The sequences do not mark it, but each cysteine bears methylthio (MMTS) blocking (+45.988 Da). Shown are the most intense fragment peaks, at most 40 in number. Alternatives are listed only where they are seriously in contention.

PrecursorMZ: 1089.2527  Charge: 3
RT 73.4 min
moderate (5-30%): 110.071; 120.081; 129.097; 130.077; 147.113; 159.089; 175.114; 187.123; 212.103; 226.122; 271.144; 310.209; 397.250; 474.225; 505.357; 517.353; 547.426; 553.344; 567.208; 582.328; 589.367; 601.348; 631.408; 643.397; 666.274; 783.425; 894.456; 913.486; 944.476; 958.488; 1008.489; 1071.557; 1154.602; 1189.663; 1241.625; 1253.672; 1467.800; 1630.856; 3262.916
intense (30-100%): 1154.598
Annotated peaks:
147.113  y1
582.328  y5
958.488  y8
1154.598  y10
1253.672  y11
1467.800  y13
1630.856  y14
474.225  b5
783.425  b8
1189.663  y11-64
110.071  Imm-H
Candidate: SLSDAPVLIETTPTPIYTLVPVTM[Oxidation]QHANIK, 90%
PTMs: oxidation on M24
Formula: C147H241N35O46S
Intensity explained: 35%
Precursor neutral mass: 3264.736 Da
Order taken from the database: S1-A5, P6-L8, I9-I16, T18-L19, P21-V22, T23-Q25, H26-I29

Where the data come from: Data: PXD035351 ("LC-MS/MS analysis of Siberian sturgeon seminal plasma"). The analysed material came from Acipenser baerii. The sample: material: seminal plasma; treatment: LH-RH injection. The digestion used trypsin. The mass spectrometer was Orbitrap Exploris 480.